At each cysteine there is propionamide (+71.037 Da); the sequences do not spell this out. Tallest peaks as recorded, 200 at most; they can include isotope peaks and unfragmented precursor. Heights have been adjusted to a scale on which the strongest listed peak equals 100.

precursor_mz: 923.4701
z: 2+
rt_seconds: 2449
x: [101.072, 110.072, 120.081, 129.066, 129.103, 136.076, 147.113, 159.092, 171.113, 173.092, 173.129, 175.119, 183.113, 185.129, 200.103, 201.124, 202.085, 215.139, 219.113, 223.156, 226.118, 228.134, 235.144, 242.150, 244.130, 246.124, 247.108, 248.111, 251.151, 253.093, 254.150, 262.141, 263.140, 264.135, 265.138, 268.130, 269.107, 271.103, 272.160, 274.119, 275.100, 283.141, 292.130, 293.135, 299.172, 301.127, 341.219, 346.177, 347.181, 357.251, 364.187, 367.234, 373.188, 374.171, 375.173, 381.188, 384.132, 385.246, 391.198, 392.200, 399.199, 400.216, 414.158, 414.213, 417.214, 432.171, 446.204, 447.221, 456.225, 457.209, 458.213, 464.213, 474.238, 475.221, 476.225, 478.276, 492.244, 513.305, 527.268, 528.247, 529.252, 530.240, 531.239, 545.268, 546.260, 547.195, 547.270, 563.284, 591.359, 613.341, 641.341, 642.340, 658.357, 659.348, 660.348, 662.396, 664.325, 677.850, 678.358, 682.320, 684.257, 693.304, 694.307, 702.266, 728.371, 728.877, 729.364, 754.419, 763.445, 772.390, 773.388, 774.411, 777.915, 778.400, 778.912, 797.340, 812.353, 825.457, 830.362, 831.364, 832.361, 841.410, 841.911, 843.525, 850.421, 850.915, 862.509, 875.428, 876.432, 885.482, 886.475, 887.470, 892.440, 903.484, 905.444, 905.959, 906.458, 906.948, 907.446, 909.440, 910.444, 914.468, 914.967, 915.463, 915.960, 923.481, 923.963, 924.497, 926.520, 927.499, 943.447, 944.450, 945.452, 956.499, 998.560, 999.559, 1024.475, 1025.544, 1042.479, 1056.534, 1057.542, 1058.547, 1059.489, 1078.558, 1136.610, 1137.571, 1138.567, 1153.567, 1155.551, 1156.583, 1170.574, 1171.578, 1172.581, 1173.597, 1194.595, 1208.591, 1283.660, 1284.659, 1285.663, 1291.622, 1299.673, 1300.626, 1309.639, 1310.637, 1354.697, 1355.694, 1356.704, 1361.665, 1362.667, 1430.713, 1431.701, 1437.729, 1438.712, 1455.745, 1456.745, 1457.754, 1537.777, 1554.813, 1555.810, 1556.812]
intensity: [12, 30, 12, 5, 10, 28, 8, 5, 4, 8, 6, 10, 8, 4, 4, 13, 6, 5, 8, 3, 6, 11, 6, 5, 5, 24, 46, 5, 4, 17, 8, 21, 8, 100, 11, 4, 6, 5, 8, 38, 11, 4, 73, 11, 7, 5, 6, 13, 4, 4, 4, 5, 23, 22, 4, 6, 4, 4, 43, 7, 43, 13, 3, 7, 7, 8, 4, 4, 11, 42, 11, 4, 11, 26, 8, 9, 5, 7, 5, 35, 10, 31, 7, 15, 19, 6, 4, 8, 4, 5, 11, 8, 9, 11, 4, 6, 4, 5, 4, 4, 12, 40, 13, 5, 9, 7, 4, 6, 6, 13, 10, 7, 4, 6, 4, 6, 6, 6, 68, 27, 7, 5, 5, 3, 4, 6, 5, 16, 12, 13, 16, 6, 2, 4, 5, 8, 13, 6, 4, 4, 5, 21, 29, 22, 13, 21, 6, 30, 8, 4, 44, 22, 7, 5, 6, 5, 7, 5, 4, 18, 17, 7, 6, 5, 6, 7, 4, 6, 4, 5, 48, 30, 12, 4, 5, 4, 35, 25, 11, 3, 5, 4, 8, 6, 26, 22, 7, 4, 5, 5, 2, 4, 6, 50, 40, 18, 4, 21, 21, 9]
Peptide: QYVTALNIIHYMHDK - 99%
Theoretical neutral mass: 1844.9243 Da | Matched intensity: 69% | Observed mass: 1844.926 Da
Peaks accounted for: 264.135 = a2; 292.130 = b2; 830.362 = y6; 1455.745 = y12; 1170.574 = y9; 943.447 = y7; 391.198 = b3; 399.199 = y3; 693.304 = y5; 1456.745 = y12 iso1; 274.119 = b2-H2O; 1283.660 = y10; 530.240 = y4; 110.072 = imm H; 1171.578 = y9 iso1; 914.967 = prec-H2O²⁺ iso1; 136.076 = imm Y; 831.364 = y6 iso1; 475.221 = b4-NH3; 1354.697 = y11; 1284.659 = y10 iso1; 373.188 = b3-H2O; 915.463 = prec-H2O²⁺ iso2; 374.171 = b3-NH3; 1355.694 = y11 iso1; 944.450 = y7 iso1; 1555.810 = y13 iso1; 1554.813 = y13; 262.141 = y2; 914.468 = prec-H2O²⁺; 546.260 = b5-NH3; 1056.534 = y8; 1457.754 = y12 iso2; 1057.542 = y8 iso1; 253.093 = internal HD; 886.475 = b8-NH3; 545.268 = b5-H2O; 694.307 = y5 iso1; 915.960 = prec-H2O²⁺ iso3; 201.124 = internal VT; 346.177 = internal YVT-H2O; 885.482 = b8-H2O; 101.072 = a1; 1172.581 = y9 iso2; 265.138 = a2 iso1; 1285.663 = y10 iso2; 275.100 = b2-NH3; 474.238 = b4-H2O; 228.134 = internal LN; 293.135 = b2 iso1; 129.103 = y1-H2O; 1556.812 = y13 iso2; 728.371 = y12²⁺; 658.357 = b6-H2O; 478.276 = internal NIIH; 254.150 = internal VTA-H2O; 432.171 = internal HYM; 272.160 = internal VTA; 147.113 = y1; 183.113 = internal VT-H2O; 263.140 = internal YV; 173.092 = internal TA; 563.284 = b5; 476.225 = b4-NH3 iso1; 531.239 = y4 iso1; 945.452 = y7 iso2; 728.877 = y12²⁺ iso1; 299.172 = internal ALN; 1356.704 = y11 iso2; 392.200 = b3 iso1; 414.213 = internal IHY; 1058.547 = y8 iso2; 832.361 = y6 iso2; 1136.610 = b10-NH3; 812.353 = y6-H2O; 341.219 = internal LNI; 269.107 = internal MH; 381.188 = y3-H2O; 235.144 = internal YV-CO; 1438.712 = y12-NH3; 547.195 = internal YMHD; 998.560 = b9-H2O; 173.129 = internal VT-CO; 244.130 = y2-H2O; 841.911 = b14-NH3²⁺; 677.850 = y11²⁺; 492.244 = b4; 1299.673 = b11-NH3; 841.410 = b14-H2O²⁺; 1430.713 = b12-NH3; 999.559 = b9-H2O iso1; 1437.729 = y12-H2O; 375.173 = b3-NH3 iso1; 251.151 = internal IH; 850.421 = b14²⁺; 185.129 = internal AL; 385.246 = internal VTAL; 364.187 = internal YVT; 1537.777 = y13-NH3; 384.132 = internal MHD; 777.915 = y13²⁺; 347.181 = internal YVT-H2O iso1; 223.156 = internal IH-CO

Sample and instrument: The digestion used trypsin. For these measurements the instrument was Q Exactive.